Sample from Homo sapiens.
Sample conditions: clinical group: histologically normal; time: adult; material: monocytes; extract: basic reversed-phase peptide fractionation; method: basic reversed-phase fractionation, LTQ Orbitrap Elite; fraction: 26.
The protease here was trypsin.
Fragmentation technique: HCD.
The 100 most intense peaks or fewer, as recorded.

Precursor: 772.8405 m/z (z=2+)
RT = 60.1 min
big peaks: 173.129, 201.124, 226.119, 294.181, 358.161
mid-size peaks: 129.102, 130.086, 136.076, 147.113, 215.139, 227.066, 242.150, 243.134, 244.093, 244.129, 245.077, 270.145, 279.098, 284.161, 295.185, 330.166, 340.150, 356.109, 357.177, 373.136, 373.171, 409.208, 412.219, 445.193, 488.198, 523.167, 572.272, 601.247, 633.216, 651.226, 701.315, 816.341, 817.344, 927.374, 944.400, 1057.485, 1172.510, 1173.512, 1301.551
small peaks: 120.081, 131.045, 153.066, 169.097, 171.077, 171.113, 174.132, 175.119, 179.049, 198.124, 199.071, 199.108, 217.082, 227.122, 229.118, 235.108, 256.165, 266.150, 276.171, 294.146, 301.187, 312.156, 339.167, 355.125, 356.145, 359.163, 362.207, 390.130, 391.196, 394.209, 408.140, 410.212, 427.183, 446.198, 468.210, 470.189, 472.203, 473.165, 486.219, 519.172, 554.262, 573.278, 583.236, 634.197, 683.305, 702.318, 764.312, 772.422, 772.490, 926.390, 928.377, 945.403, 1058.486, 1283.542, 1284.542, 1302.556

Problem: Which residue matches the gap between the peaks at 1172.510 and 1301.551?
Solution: The spacing comes out at 129.041. That corresponds to glutamate (E), residue mass 129.043.

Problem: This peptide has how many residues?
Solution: It contains 12 residues.

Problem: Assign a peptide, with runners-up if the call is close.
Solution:
#1 [Carbamyl]-SLEDLQDEYDFK	secure

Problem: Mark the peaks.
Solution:
- 147.113: y1
- 294.181: y2
- 409.208: y3
- 572.272: y4
- 701.315: y5
- 816.341: y6
- 944.400: y7
- 1057.485: y8
- 1172.510: y9
- 1301.551: y10
- 131.045: b1
- 244.129: b2
- 373.171: b3
- 488.198: b4
- 129.102: y1-H2O
- 130.086: y1-NH3
- 276.171: y2-H2O
- 391.196: y3-H2O
- 554.262: y4-H2O
- 683.305: y5-H2O
- 926.390: y7-H2O
- 927.374: y7-NH3
- 1283.542: y10-H2O
- 226.119: b2-H2O
- 470.189: b4-H2O
- 201.124: internal DL-CO
- 215.139: internal LE-CO
- 217.082: internal ED-CO
- 227.066: internal ED-H2O
- 229.118: internal DL
- 242.150: internal LQ
- 243.134: internal LE
- 244.093: internal QD
- 245.077: internal ED
- 279.098: internal YD
- 340.150: internal LED-H2O
- 355.125: internal QDE-H2O
- 357.177: internal DLQ
- 358.161: internal LED
- 373.136: internal QDE
- 390.130: internal DEY-H2O
- 408.140: internal DEY
- 472.203: internal DLQD
- 486.219: internal EDLQ
- 523.167: internal DEYD
- 120.081: Imm-F
- 136.076: Imm-Y
- 227.122: b2-H2O 13C
- 295.185: y2 13C
- 359.163: internal LED 13C
- 410.212: y3 13C
- 573.278: y4 13C
- 702.318: y5 13C
- 817.344: y6 13C
- 928.377: y7-NH3 13C
- 945.403: y7 13C
- 1058.486: y8 13C
- 1173.512: y9 13C
- 1284.542: y10-H2O 13C
- 1302.556: y10 13C

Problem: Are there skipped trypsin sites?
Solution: No, none.

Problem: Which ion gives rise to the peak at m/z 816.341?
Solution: Ion: y6. m/z: 816.341. Corresponds to the last 6 residues (DEYDFK), charge 1+.